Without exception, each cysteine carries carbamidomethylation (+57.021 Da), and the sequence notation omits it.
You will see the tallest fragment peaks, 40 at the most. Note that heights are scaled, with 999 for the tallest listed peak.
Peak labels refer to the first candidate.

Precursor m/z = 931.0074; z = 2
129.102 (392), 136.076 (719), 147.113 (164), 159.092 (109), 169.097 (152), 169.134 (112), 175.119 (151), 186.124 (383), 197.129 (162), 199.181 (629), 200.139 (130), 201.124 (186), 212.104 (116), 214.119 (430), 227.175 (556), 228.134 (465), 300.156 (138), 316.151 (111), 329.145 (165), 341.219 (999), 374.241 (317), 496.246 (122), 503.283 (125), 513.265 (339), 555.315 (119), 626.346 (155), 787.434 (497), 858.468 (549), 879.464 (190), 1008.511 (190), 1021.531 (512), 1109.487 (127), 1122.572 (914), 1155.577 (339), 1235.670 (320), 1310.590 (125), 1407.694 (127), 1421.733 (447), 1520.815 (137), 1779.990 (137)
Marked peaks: 147.113 y1 +K | 374.241 y3 +NL | 503.283 y4 +E | 787.434 y7 +GNL | 858.468 y8 +A | 1021.531 y9 +Y | 1122.572 y10 +T | 1235.670 y11 +L | 1421.733 y13 +DA | 1520.815 y14 +V | 227.175 b2 +II | 341.219 b3 +N | 555.315 b5 +VD | 626.346 b6 +A | 129.102 y1-H2O | 199.181 a2 | 186.124 int. NV-CO | 200.139 int. IN-CO | 214.119 int. NV | 228.134 int. IN | 300.156 int. DAL | 329.145 int. NVD | 136.076 immonium Y
ID: IINVDALTYAGNLENLK, near certain
Chemical formula: C83H137N21O27
Calculated mass: 1859.9993 Da
Mass error: +0.5 ppm
Bond coverage: 12 of 16
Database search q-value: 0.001
Order not shown by the fragments: G11-L13, N15-L16

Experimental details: The protease used was trypsin. Mass spectrometer: Q Exactive.